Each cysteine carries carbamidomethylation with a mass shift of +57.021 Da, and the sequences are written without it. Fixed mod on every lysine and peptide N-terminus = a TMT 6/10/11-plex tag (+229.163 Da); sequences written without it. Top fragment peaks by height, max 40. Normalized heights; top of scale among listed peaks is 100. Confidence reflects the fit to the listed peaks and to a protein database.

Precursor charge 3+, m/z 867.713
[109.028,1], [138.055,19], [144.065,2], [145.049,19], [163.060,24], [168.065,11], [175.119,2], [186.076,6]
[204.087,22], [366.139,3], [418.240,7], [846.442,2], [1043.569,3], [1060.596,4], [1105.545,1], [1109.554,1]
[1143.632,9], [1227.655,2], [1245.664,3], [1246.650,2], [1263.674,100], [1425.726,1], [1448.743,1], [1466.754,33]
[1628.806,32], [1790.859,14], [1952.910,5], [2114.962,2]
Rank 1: AIN(+1540.53)DTAAR
Estimated probability: 0.90
Modifications: an N-glycan of composition HexNAc2Hex7 on N3
Formula: C99[13C]4H174N15[15N]O60
Monoisotopic mass: 2600.1161 Da
Cleavages seen: 2 of 7
Protein match: Desmocollin-2 (DSC2, Q02487)
Peaks accounted for:
* 175.119 = y1
* 418.240 = y4
* 138.055 = HexNAc fragment
* 144.065 = HexNAc fragment
* 168.065 = HexNAc-2H2O
* 186.076 = HexNAc-H2O
* 204.087 = HexNAc
* 366.139 = HexHexNAc
* 1060.596 = Y0
* 1263.674 = Y1
* 1466.754 = Y2
* 1628.806 = Y3
* 1790.859 = Y4
* 1952.910 = Y5

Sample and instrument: Species sampled: Homo sapiens. The sample: material: esophageal biopsy; multiplexed: Barrett's esophagus, paired adjacent normal and non-Barrett's control biopsies. Cleaved with trypsin. Instrument: Q Exactive HF-X. Peaks come from MaxQuant's processed lists, in which most multiply charged fragments are given as 1+.